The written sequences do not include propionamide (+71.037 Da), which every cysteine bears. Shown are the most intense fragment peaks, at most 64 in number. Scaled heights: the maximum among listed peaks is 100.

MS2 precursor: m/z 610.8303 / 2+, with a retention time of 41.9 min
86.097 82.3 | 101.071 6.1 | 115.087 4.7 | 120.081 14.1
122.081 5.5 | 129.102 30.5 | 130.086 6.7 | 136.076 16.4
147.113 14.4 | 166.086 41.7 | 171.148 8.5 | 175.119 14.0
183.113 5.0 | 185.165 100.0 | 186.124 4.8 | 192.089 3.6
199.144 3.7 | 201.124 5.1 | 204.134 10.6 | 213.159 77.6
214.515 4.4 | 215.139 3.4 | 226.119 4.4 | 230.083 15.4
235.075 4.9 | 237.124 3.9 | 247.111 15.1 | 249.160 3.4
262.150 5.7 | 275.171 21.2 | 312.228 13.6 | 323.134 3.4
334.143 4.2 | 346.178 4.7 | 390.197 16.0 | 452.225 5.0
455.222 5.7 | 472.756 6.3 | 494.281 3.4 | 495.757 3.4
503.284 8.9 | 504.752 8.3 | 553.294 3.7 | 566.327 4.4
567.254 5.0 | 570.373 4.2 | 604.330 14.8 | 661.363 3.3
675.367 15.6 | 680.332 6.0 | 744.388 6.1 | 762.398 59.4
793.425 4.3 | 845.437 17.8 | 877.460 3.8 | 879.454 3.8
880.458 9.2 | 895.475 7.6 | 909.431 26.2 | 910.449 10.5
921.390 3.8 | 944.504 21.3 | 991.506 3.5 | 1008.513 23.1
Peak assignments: 147.113 = y1 +K; 204.134 = y2 +G; 275.171 = y3 +A; 390.197 = y4 +D; 503.284 = y5 +L; 604.330 = y6 +T; 675.367 = y7 +A; 762.398 = y8 +S; 909.431 = y9 +M[+15.9949]; 455.222 = y9^2+; 504.752 = y10^2+ +V; 213.159 = b2 +IV; 312.228 = b3 +V; 129.102 = y1-H2O; 130.086 = y1-NH3; 186.124 = y2-H2O; 744.388 = y8-H2O; 845.437 = y9-CH4SO; 944.504 = y10-CH4SO; 472.756 = y10-CH4SO^2+; 185.165 = a2; 171.148 = internal VV-CO; 199.144 = internal VV; 215.139 = internal TL; 235.075 = internal M[+15.9949]S; 247.111 = internal VM[+15.9949]; 334.143 = internal VM[+15.9949]S; 346.178 = internal VVM[+15.9949]; 86.097 = imm L/I
Match: IVVM[+15.9949]SATLDAGK - 99%
Modified residues: oxidation on M4 | Calculated monoisotopic mass: 1219.6482 Da | Precursor mass error: -1.8 ppm | Matched intensity: 70% | Bond coverage: 10 of 11 | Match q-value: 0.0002 | Source protein: RNA helicase (PANT1444_LOCUS8808, A0A7S0EJ64) | Protein positions: 53-64 | Precursor neutral mass: 1219.646 Da | Order not shown by the fragments: I1-V2

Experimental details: The study isolates and characterises a virophage (PgVV-14T) that co-infects the alga Phaeocystis globosa together with the giant virus PgV-14T. Proteomics was done on purified viral particles, a virophage-only lysate, and infected versus control cells at early, middle and late infection (4, 6 and 8 h). Sample conditions: method: Q Exactive HF. Peptides were produced with trypsin as the protease. Ions fragmented via HCD.